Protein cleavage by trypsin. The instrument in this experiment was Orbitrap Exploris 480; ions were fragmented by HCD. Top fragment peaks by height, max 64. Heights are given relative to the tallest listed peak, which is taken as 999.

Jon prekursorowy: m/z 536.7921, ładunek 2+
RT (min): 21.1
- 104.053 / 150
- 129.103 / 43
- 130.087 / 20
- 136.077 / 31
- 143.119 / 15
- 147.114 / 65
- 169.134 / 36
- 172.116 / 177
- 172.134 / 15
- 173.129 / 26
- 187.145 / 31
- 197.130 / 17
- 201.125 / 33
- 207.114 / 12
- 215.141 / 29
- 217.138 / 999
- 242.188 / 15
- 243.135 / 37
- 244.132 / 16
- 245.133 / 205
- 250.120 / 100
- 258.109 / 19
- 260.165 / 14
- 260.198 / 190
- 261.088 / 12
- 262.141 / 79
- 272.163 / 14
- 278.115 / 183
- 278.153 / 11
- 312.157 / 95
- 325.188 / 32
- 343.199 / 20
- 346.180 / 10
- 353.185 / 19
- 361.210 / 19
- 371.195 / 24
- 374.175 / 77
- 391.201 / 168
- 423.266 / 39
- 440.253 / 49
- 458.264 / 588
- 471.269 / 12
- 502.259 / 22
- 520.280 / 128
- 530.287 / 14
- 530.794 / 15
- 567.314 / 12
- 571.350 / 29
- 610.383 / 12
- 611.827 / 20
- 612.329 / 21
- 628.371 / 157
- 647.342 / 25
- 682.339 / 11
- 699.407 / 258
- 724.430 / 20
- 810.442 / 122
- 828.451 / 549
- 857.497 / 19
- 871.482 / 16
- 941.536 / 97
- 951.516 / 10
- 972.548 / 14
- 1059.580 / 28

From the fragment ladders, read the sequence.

The neutral mass calculated from the precursor m/z 536.7921 and charge 2+ is 1071.570 Da.

y series, read from the C-terminus, starting from water plus a proton (19.018):
y1 147.114: +128.096 = K
y2 262.141: +115.027 = D
y3 361.210: +99.069 = V
y4 458.264: +97.054 = P
y5 571.350: +113.086 = L/I
y6 628.371: +57.021 = G
y7 699.407: +71.036 = A
y8 828.451: +129.044 = E
y9 941.536: +113.085 = L/I
Taking the last y ion from MH+ leaves 131.04 = M

b series, read from the N-terminus, starting from a proton (1.007):
b2 245.133: +244.126 = maybe F + P, or L/I + M; order not shown
b3 374.175: +129.042 = E

The matched peptide reads MIEAGLPVDK and has a calculated mass of 1071.563 Da. The mass differences alone cannot distinguish L from I.

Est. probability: 0.99
Fragment assignments: 104.053 Imm-M, 129.103 y1-H2O, 130.087 y1-NH3, 147.114 y1, 169.134 internal-PV-CO, 197.130 internal-PV, 215.141 internal-IE-CO, 217.138 a2, 243.135 internal-IE, 244.132 y2-H2O, 245.133 b2, 258.109 internal-EAG, 262.141 y2, 312.157 internal-PVD, 343.199 y3-H2O, 346.180 a3, 361.210 y3, 371.195 internal-IEAG, 374.175 b3, 440.253 y4-H2O, 458.264 y4, 471.269 y9 2+, 571.350 y5, 628.371 y6, 699.407 y7, 810.442 y8-H2O, 828.451 y8, 941.536 y9